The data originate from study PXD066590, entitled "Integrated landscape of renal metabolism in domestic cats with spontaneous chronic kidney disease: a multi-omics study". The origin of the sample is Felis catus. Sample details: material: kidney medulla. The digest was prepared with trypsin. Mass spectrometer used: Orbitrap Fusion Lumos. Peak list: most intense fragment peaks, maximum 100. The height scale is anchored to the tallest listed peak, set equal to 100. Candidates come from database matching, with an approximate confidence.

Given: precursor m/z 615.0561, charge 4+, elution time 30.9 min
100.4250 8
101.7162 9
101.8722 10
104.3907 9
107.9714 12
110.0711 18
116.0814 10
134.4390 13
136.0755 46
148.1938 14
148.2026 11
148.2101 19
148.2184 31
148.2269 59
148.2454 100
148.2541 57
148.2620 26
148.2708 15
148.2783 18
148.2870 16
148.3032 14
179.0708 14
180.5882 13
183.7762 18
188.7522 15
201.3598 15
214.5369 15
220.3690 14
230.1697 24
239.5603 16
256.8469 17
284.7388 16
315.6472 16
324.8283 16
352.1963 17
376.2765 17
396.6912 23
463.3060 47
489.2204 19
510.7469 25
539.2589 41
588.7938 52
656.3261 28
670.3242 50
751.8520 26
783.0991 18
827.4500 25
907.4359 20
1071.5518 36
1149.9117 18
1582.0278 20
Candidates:
#1 [+229.1629]-C[+57.0215]HAGHLN[+0.9840]GVYYQGGSYSK[+229.1629], probability 0.95
Chemical formula: C103[13C]8H163N27[15N]2O32S; Error: +0.2 ppm; Backbone bonds with an ion: 9 of 17; Protein: Fibrinogen C-terminal domain-containing protein (FGG, A0ABI7YZQ5); Protein positions: 376-393
What each peak is: 588.7938 (b9 2+), 670.3242 (b10 2+), 463.3060 (y2), 136.0755 (immonium Y), 539.2589 (b8 2+), 751.8520 (b11 2+), 510.7469 (b7 2+), 827.4500 (y6), 230.1697 (whole tag), 396.6912 (b5 2+), 110.0711 (immonium H), 376.2765 (y1)